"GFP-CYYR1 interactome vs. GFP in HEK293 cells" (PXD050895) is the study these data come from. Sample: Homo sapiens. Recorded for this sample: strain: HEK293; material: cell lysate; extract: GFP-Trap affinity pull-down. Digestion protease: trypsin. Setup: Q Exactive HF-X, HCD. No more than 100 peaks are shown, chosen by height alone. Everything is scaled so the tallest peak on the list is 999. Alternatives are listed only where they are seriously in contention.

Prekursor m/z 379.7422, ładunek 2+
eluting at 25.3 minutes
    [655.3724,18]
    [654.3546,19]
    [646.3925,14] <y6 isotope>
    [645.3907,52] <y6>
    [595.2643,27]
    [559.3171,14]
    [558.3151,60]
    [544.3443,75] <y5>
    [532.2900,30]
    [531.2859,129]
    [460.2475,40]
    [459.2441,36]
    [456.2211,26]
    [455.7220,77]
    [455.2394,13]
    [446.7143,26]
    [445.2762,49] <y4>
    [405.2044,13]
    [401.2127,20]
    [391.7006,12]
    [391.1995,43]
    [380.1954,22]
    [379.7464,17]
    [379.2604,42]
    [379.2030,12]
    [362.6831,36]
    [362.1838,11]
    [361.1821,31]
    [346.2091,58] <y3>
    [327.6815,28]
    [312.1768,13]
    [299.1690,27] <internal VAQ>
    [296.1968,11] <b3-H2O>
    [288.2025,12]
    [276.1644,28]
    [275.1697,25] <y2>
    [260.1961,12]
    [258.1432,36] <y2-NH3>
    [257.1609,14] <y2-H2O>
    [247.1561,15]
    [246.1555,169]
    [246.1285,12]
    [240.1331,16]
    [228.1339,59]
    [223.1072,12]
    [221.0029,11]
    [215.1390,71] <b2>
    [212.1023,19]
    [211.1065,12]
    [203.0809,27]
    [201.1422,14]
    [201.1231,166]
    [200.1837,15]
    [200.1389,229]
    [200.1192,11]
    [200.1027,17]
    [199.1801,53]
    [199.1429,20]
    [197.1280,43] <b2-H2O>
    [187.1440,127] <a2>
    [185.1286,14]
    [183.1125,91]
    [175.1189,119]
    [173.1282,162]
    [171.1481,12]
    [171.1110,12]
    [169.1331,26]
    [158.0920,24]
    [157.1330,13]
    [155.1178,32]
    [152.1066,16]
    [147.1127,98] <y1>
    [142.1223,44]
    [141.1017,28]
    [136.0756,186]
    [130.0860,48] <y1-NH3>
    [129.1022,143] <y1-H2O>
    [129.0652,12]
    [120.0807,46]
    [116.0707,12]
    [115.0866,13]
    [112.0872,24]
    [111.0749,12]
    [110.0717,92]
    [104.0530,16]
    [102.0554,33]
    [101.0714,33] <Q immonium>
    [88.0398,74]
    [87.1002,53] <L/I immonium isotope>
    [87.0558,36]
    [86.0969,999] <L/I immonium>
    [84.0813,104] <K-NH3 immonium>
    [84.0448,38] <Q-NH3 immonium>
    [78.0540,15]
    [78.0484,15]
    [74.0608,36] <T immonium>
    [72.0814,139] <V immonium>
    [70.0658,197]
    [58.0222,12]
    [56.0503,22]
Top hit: LTVVAQK (99%)
Modified residues: none | Calculated mass: 757.4698 Da | Share of listed intensity explained: 42% | Cleavages seen: 6 of 6 | From protein: Stalled ribosome sensor GCN1 (GCN1, Q92616) | Protein's organism: Homo sapiens | Precursor neutral mass: 757.470 Da